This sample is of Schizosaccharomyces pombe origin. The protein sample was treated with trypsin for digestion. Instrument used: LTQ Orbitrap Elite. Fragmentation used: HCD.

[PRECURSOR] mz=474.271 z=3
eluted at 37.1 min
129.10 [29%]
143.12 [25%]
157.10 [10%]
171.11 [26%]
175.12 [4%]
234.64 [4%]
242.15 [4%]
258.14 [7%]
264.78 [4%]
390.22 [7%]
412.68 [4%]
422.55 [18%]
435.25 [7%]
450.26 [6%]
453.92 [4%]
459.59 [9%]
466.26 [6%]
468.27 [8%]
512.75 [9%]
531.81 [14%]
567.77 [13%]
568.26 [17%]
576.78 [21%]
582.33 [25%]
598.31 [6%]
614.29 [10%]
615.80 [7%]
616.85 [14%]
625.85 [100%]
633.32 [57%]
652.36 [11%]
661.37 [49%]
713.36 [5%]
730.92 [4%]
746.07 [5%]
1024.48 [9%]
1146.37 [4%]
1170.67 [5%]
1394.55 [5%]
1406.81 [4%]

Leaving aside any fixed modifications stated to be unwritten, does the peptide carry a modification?
No, there is none to report.

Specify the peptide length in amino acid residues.
A total of 13 residues.

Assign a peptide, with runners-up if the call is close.
* VASTIGIPVDHRR	0.99

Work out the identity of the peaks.
143.12 a2; 171.11 b2; 175.12 y1; 234.64 y3++; 258.14 b3; 390.22 y6++; 466.26 y8-H2O++; 468.27 y3; 531.81 y9++; 582.33 y10++; 616.85 y11-H2O++; 625.85 y11++; 652.36 y12-H2O++; 661.37 y12++